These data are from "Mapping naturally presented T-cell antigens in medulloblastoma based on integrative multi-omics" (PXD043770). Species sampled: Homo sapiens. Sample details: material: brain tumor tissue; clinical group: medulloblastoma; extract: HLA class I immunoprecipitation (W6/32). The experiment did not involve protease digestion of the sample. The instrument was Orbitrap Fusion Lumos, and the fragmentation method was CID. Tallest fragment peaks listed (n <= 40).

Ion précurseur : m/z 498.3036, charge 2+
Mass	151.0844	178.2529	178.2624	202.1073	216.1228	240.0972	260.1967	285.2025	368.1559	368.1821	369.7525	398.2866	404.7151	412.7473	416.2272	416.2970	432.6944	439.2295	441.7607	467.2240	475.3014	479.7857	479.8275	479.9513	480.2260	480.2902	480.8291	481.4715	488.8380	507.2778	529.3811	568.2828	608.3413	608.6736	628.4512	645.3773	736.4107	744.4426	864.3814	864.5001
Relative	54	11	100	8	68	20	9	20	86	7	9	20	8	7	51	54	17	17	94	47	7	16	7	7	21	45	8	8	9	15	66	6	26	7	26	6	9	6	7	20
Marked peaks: {"y2 +KI": 260.1967, "y3 +R": 416.2970, "y4 +I": 529.3811, "y5 +V": 628.4512, "b2 +(-17.03)-QQ": 240.0972, "b3 +Q": 368.1559, "b4 +V": 467.2240, "b6 +IR": 736.4107, "b7 +K": 864.5001, "y3-H2O": 398.2866, "a4": 439.2295}
Peptide: (-17.03)-QQQVIRKI, confident, 99%
Intensity explained: 36%
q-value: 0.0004
Protein: Heat shock factor protein 2 (HSF2, Q03933)
Residues: 171-178